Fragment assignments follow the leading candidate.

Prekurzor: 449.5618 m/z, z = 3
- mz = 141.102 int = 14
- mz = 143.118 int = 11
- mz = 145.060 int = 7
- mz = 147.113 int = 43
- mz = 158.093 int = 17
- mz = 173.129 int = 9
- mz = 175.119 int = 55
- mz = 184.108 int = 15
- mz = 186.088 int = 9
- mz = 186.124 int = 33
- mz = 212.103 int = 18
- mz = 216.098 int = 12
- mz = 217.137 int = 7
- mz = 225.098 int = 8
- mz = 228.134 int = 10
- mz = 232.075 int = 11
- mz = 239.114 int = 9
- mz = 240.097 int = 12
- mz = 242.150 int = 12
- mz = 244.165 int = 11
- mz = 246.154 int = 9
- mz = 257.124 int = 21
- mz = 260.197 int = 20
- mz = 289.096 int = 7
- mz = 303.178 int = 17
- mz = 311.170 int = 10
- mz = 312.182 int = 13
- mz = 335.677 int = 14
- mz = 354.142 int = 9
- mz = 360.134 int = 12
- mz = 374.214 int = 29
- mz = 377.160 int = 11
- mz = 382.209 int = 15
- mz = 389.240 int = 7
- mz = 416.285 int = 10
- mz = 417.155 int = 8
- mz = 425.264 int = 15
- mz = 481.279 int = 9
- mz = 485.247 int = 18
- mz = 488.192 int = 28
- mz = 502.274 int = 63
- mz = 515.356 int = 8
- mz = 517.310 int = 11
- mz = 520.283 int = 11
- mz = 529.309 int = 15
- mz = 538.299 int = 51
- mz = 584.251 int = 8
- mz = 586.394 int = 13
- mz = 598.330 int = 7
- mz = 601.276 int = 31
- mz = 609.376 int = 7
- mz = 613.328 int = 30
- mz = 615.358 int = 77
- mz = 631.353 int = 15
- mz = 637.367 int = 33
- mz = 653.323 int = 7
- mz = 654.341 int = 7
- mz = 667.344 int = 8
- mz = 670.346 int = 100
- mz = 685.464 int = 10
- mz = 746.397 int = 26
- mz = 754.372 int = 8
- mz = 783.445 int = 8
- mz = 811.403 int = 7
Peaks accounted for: 615.358 is y5, 502.274 is y4, 175.119 is y1, 601.276 is b5, 374.214 is y3, 488.192 is b4, 746.397 is y6, 485.247 is y4-17, 158.093 is y1-17, 360.134 is b3, 232.075 is b2, 246.154 is y2, 417.155 is int(C(cam)QQ), 584.251 is b5-17, 598.330 is y5-17
Candidate peptides:
1) AC(cam)QQLMLQQAR - 99%
Modified residues: carbamidomethylation on C2
Formula: C54H95N19O17S2
Explained intensity: 34%
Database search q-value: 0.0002
Protein: 2S seed storage protein 1 (AT2S1, P15457)
Residues: 58-68
Organism: Arabidopsis thaliana
Observed mass: 1345.664 Da
Residues whose order the peaks leave open: A1-C2

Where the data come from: Organism of origin: Arabidopsis thaliana. Cleaved with trypsin. The mass spectrometer used was Q Exactive HF, with HCD as the fragmentation method.